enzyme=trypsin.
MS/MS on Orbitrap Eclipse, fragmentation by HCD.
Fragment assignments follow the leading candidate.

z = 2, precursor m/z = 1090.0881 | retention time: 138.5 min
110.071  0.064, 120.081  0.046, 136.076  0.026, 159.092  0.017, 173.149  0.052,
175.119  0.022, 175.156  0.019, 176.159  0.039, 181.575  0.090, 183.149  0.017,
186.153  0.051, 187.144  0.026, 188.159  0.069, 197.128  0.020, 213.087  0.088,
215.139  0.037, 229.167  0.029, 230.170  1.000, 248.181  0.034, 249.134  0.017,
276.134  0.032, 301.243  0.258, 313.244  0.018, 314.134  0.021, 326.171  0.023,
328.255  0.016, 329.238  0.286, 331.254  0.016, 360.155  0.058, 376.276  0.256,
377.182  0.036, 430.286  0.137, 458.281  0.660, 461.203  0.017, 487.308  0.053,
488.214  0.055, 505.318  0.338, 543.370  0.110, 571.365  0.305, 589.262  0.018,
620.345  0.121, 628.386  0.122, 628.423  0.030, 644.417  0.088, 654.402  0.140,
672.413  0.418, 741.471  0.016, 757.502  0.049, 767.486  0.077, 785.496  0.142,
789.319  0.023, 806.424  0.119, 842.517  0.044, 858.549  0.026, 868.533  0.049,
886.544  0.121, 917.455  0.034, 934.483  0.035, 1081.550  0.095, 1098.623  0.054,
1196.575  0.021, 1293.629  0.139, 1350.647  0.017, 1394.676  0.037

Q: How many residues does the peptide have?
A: Its length is 14 residues.

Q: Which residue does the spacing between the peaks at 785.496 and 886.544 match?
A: The separation is 101.048, consistent with threonine (T) at residue mass 101.048.

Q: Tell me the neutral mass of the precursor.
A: Computed: 2178.162 Da. Method: (m/z − 1.00728) × 2.

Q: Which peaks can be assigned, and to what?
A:
376.276: y1 +K(tmt)
505.318: y2 +E
620.345: y3 +D
806.424: y4 +W
934.483: y5 +Q
1081.550: y6 +F
1196.575: y7 +D
1293.629: y8 +P
1394.676: y9 +T
329.238: b1 +(tmt)-V
458.281: b2 +E
571.365: b3 +L
672.413: b4 +T
785.496: b5 +I
886.544: b6 +T
1098.623: b8 +PD
487.308: y2-H2O
917.455: y5-NH3
654.402: b4-H2O
767.486: b5-H2O
868.533: b6-H2O
301.243: a1
430.286: a2
543.370: a3
644.417: a4
757.502: a5
858.549: a6
187.144: internal LT-CO
197.128: internal LT-H2O
213.087: internal PD
215.139: internal LT
276.134: internal FQ
314.134: internal TPD
360.155: internal PDF
461.203: internal TPDF
488.214: internal PDFQ
789.319: internal PDFQWD
120.081: F immonium
159.092: W immonium
230.170: cleaved tag

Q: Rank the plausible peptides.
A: (tmt)-VELTITPDFQWDEK(tmt) 0.99